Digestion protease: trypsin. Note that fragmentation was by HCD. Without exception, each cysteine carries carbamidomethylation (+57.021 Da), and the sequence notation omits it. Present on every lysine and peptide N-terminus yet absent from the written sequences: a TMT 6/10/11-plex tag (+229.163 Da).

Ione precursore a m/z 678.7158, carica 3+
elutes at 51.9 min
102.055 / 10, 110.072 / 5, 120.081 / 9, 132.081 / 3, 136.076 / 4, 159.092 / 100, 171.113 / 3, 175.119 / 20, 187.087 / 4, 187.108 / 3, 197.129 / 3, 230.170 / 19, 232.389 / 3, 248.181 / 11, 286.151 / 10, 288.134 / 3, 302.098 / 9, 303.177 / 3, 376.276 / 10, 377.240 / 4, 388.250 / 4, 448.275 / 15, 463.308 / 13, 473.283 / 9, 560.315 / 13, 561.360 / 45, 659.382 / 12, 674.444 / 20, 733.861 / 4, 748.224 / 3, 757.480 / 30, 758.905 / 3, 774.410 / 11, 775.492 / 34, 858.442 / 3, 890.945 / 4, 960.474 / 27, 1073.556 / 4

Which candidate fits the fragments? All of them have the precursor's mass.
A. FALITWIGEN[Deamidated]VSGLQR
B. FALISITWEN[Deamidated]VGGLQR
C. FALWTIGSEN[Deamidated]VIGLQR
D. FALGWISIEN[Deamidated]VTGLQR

FALITWIGEN[Deamidated]VSGLQR, choice A. Matched b and y fragment ions: 13 for A, 7 for B, 7 for C and 6 for D.

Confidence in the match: confident
Identified fragments:
- y(1), 175.119
- y(2), 303.177
- y(4), 473.283
- y(5), 560.315
- y(6), 659.382
- y(7), 774.410
- y(9), 960.474
- y(10), 1073.556
- b(1), 377.240
- b(2), 448.275
- b(3), 561.360
- b(4), 674.444
- b(5), 775.492
- y(2)-NH3, 286.151
- b(5)-H2O, 757.480
- IG internal, 171.113
- VS internal, 187.108
- TW internal, 288.134
- GEN[Deamidated] internal, 302.098
- imm. E, 102.055
- imm. F, 120.081
- imm. W, 159.092
- whole tag, 230.170